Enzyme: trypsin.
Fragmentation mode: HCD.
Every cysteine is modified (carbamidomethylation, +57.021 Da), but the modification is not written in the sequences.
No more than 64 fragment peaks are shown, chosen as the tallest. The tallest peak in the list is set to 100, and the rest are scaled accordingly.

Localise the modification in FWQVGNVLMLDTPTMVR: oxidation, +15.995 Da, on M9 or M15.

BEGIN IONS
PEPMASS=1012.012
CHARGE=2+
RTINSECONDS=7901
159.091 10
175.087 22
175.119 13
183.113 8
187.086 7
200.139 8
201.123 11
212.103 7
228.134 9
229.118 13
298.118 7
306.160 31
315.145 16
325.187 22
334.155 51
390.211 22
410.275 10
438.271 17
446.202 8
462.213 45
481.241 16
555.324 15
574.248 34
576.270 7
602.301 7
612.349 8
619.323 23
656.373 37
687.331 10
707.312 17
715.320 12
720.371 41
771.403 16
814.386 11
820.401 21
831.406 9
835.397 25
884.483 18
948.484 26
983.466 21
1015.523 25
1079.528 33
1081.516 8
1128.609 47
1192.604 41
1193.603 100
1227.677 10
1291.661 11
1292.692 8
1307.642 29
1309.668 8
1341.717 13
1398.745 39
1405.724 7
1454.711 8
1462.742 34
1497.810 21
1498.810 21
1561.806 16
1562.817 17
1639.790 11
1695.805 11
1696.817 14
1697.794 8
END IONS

The peptide is FWQVGNVLMLDTPTM(+15.99)VR; the site is M15. A modification at M15 accounts for y_6+ at 720.371, y_7+ at 835.397 and y_8+ at 948.484, whereas one at M9 does not.

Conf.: almost certain
What each peak is: b_2+ = 334.155, y_10-CH4SO+ = 1128.609, b_3+ = 462.213, y_10+ = 1192.604, y_6+ = 720.371, y_13-CH4SO+ = 1398.745, y_6-CH4SO+ = 656.373, y_13+ = 1462.742, y_9+ = 1079.528, a_2+ = 306.160, y_8+ = 948.484, y_9-CH4SO+ = 1015.523, y_7+ = 835.397, y_5+ = 619.323, y_14-CH4SO+ iso1 = 1498.810, y_14-CH4SO+ = 1497.810, y_8-CH4SO+ = 884.483, y_14+ iso1 = 1562.817, y_14+ = 1561.806, y_7-CH4SO+ = 771.403, y_5-CH4SO+ = 555.324, y_12-CH4SO+ = 1341.717, y_1+ = 175.119, b_6-NH3+ = 715.320, y_11+ = 1291.661, b_7-NH3+ = 814.386, y_11-CH4SO+ = 1227.677, imm W = 159.091, b_7+ = 831.406, y_5-NH3+ = 602.301, y_12+ = 1405.724